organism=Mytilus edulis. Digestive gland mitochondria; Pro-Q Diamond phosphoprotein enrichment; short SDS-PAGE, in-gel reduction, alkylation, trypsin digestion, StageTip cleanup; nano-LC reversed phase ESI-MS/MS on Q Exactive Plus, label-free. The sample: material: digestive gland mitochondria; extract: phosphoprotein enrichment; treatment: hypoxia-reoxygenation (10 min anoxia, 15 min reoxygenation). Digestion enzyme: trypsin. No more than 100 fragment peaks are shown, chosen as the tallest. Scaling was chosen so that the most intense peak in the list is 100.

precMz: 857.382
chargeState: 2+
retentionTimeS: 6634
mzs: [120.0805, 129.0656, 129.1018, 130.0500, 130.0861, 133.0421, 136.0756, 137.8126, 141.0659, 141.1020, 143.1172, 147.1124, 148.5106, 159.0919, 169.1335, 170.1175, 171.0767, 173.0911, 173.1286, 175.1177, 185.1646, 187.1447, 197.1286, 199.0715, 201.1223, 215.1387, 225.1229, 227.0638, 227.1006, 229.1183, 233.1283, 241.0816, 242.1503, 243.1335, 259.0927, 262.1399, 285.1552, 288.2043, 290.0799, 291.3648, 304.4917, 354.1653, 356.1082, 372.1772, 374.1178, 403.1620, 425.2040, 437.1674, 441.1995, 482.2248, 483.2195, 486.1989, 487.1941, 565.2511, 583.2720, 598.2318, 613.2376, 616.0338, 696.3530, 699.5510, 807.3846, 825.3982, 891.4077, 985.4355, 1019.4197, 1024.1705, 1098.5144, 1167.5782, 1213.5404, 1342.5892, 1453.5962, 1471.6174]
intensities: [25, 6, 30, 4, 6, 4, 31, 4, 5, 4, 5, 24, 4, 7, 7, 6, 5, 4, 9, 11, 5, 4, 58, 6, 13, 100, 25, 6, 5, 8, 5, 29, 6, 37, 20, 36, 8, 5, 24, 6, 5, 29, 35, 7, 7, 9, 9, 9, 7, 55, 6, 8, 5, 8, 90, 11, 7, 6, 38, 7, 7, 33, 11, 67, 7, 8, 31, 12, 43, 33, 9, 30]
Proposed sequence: ELEEDLC[+57.0215]EITGYDK (0.99)
Molecular formula: C72H112N16O30S
Calculated mass: 1712.7451 Da
Matched intensity: 74%
Bonds covered: 12 of 13
Protein's organism: Mytilus edulis
Neutral mass: 1712.749 Da
Fragment ions: 147.1124: y1 +K, 262.1399: y2 +D, 425.2040: y3 +Y, 482.2248: y4 +G, 583.2720: y5 +T, 696.3530: y6 +I, 825.3982: y7 +E, 985.4355: y8 +C[+57.0215], 1098.5144: y9 +L, 1213.5404: y10 +D, 1342.5892: y11 +E, 1471.6174: y12 +E, 243.1335: b2 +EL, 372.1772: b3 +E, 129.1018: y1-H2O, 130.0861: y1-NH3, 807.3846: y7-H2O, 225.1229: b2-H2O, 354.1653: b3-H2O, 598.2318: b5-H2O, 215.1387: a2, 201.1223: int DL-CO, 229.1183: int DL, 241.0816: int EE-H2O, 259.0927: int EE, 290.0799: int C[+57.0215]E, 356.1082: int EED-H2O, 374.1178: int EED, 403.1620: int LC[+57.0215]E, 437.1674: int TGYD, 133.0421: immonium C(cam), 136.0756: immonium Y